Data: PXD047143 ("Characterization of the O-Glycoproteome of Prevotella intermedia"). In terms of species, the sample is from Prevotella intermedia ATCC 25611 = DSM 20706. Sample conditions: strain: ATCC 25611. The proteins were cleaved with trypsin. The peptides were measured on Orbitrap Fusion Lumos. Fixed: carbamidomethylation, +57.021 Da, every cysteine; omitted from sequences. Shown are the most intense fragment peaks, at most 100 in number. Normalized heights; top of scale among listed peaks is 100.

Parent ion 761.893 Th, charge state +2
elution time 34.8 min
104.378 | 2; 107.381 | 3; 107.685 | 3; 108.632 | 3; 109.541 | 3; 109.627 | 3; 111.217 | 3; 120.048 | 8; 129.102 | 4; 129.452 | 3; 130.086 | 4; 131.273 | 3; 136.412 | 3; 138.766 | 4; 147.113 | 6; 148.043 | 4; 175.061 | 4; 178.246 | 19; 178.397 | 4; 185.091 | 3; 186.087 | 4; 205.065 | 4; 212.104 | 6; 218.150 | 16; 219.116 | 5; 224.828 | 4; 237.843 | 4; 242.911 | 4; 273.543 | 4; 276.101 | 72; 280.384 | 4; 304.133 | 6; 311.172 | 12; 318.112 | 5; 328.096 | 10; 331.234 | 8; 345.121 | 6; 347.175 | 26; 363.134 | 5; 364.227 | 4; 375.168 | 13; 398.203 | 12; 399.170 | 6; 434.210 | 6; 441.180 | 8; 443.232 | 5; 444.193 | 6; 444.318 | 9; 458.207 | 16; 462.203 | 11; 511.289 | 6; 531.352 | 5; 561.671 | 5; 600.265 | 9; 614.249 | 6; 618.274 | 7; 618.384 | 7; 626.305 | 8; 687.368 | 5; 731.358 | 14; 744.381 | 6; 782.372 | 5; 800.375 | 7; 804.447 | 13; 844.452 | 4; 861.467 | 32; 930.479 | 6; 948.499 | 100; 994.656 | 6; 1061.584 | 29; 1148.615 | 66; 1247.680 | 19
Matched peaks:
y1	147.113
y2	218.150
y3	331.234
y4	444.318
y5	531.352
y6	618.384
y8	804.447
y9	861.467
y10	948.499
y11	1061.584
y12	1148.615
y13	1247.680
b3	276.101
b4	375.168
b5	462.203
y1-H2O	129.102
y1-NH3	130.086
b3-CH4SO	212.104
b4-CH4SO	311.172
b5-CH4SO	398.203
b5-H2O	444.193
b6-CH4SO	511.289
a4	347.175
int(GM[Oxidation])	205.065
int(GM[Oxidation]V)	304.133
First choice: AGM[Oxidation]VSISGGESSLIAK, high
Theoretical neutral mass: 1521.7709 Da
Explained intensity: 65%
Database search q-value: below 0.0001
Measured neutral mass: 1521.771 Da
Order taken from the database: A1-M3, G9-E10